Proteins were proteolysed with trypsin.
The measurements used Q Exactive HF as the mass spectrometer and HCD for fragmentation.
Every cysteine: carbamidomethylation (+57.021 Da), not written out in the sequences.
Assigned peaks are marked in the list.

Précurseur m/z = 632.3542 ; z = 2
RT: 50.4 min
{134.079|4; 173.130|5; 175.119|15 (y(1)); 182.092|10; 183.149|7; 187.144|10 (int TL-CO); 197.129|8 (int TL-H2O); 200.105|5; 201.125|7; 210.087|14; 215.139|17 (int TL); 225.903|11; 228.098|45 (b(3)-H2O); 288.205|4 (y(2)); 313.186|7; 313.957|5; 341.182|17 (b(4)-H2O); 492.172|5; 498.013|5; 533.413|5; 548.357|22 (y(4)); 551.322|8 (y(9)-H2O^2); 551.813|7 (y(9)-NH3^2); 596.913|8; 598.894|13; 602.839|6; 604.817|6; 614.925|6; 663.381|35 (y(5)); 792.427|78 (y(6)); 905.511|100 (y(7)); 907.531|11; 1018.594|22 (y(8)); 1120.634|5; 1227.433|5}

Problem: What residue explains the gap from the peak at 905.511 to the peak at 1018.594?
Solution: Gap 113.083: leucine or isoleucine (L/I), residue mass 113.084.

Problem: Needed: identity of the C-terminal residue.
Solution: R (arginine).

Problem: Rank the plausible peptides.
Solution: GSTLLEDFILR, probability 0.99

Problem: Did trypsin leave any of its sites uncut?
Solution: The peptide contains none.

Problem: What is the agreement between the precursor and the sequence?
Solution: Theoretical m/z 632.3508; mass error +5.4 ppm.